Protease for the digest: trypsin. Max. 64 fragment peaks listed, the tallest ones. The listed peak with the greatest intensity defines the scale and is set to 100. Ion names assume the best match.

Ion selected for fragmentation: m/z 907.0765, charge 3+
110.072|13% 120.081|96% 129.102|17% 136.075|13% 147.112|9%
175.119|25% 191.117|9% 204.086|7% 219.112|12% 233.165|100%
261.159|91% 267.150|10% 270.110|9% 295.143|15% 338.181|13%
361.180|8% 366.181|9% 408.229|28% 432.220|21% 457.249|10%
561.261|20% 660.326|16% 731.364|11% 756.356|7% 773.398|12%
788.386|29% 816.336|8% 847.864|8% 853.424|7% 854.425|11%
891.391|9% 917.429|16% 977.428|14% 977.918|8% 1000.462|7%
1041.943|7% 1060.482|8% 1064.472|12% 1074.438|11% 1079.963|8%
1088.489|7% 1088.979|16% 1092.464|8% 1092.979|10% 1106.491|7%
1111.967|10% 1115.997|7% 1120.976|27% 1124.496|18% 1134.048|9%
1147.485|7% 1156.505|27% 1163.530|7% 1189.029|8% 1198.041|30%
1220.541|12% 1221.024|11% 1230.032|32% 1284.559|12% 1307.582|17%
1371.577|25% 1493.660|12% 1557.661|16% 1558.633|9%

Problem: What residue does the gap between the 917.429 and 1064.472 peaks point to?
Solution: Gap: 147.043 | Match: methionine (M) with oxidation | Residue mass: 147.035

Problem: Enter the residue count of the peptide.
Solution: 25 residues.

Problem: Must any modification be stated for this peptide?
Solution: Yes. Modification entry: oxidation on M16.

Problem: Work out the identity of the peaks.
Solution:
imm(H)	110.072
imm(F)	120.081
imm(Y)	136.075
y1	175.119
internal FA-CO	191.117
internal FA	219.112
a2	233.165
b2	261.159
internal FF-CO	267.150
internal FF	295.143
y3	361.180
y7^2+	366.181
b3	408.229
y4	432.220
y5	561.261
y6	660.326
y7	731.364
y8	788.386
y15^2+	847.864
y16^2+	891.391
y9	917.429
y18^2+	977.428
y10-CH4SO	1000.462
y19^2+	1041.943
y10	1064.472
b20^2+	1079.963
y21-CH4SO^2+	1088.979
y20^2+	1092.464
y21-H2O^2+	1111.967
y21^2+	1120.976
y22-CH4SO^2+	1124.496
y22-H2O^2+	1147.485
y22^2+	1156.505
y11-CH4SO	1163.530
y23-H2O^2+	1221.024
y23^2+	1230.032
y12	1284.559
y13-CH4SO	1307.582
y13	1371.577
y14-CH4SO	1493.660
y14	1557.661

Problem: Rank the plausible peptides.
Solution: IFFAGTETASHWSGYM(+15.99)EGAVEAGER (0.99)

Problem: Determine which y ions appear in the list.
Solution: y1, y3, y4, y5, y6, y7, y8, y9, y10, y12, y13, y14, y15, y16, y18, y19, y20, y21, y22 and y23.

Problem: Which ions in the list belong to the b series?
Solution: b2, b3 and b20.